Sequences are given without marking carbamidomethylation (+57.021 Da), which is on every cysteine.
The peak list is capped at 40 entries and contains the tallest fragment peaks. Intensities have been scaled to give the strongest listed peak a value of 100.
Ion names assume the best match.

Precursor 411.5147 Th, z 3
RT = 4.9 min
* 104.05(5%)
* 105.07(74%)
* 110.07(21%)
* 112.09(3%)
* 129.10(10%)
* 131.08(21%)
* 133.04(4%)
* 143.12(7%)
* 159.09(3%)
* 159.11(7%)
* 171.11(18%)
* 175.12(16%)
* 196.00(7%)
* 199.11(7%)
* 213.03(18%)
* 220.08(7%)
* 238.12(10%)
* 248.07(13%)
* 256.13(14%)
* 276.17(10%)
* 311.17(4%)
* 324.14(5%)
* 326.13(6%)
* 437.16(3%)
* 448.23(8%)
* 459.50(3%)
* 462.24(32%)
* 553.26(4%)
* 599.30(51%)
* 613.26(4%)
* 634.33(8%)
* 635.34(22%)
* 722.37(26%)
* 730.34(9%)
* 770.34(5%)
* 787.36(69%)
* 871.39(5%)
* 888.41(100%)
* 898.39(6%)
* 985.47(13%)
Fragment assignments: [(175.12, "y1"), (276.17, "y2"), (462.24, "y3"), (599.30, "y4"), (730.34, "y5"), (787.36, "y6"), (888.41, "y7"), (985.47, "y8"), (248.07, "b2"), (770.34, "y6-NH3"), (871.39, "y7-NH3"), (220.08, "a2"), (171.11, "internal-PT-CO"), (199.11, "internal-PT"), (238.12, "internal-PTG-H2O"), (256.13, "internal-PTG"), (324.14, "internal-HW"), (326.13, "internal-GMH"), (104.05, "immonium M"), (110.07, "immonium H"), (112.09, "immonium R-NH3"), (133.04, "immonium C(cam)"), (159.09, "immonium W")]
Best match: SCPTGMHWTR (high)
Calculated monoisotopic mass: 1231.5226 Da
Precursor mass error: -0.3 ppm
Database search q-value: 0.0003
Neutral mass: 1231.522 Da

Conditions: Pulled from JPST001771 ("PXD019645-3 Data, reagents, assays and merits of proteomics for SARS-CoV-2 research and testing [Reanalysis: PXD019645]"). Experimental condition: material: cells. Protease: trypsin. The instrument was Orbitrap Fusion Lumos.